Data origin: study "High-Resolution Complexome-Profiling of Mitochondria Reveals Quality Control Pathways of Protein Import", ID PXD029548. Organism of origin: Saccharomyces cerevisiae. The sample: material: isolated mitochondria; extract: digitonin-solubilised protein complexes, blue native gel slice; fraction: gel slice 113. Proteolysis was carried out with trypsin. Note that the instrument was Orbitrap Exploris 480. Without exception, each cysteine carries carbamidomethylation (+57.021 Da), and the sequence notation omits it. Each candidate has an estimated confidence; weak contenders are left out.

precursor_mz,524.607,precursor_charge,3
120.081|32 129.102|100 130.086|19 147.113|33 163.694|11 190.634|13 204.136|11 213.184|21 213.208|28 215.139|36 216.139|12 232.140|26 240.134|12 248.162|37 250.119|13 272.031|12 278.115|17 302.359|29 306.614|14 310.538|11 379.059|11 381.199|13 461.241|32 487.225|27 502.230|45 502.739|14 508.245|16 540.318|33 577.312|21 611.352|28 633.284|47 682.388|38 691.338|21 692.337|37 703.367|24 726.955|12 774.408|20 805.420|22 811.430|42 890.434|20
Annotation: y1-H2O = 129.102, y1-NH3 = 130.086, y1 = 147.113, y7++ = 381.199, y4 = 461.241, y10-NH3++ = 508.245, b4 = 540.318, b5 = 611.352, y6 = 633.284, b6 = 682.388, b7 = 811.430, y8 = 890.434
Peptide call: [+27.9949]-RLEIAAEKGDENAK (likely, 65%) / anything else (unlikely, 35%)
Measured neutral mass: 1570.799 Da